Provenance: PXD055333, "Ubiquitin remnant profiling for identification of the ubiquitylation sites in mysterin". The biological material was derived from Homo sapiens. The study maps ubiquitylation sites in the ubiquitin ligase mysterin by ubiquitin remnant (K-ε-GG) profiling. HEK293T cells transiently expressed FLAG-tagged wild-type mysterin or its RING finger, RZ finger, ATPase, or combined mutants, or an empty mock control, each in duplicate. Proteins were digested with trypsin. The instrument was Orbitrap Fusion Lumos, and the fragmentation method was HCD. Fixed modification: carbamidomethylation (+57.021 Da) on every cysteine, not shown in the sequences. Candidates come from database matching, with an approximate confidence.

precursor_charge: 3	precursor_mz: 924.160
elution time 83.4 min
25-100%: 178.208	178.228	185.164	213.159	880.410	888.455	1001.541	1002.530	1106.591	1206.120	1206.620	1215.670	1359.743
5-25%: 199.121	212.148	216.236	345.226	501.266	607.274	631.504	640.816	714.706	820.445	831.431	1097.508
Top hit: VIFPAAEDKDQDLITIIGK[GG]EDAVR (prob. 0.90)
Mods: a diglycine remnant of ubiquitin on K19
Elemental formula: C122H200N32O41
Matched intensity: 51%
Cleavages seen: 7 of 23
Source protein: Vigilin (HDLBP, Q00341)
Taxon: Homo sapiens
Neutral mass: 2769.458 Da
Residues the ladder does not order: V1-I2, P4-I14, T15-I16, K19-D21, A22-R24
Identified fragments: 185.16 is a(2)+; 213.16 is b(2)+; 345.23 is y(3)+; 501.27 is y(8)++; 831.43 is y(6)+; 888.46 is y(7)+; 1001.54 is y(8)+; 1206.12 is y(21)++; 1206.62 is y(21)++ M+1; 1215.67 is y(10)+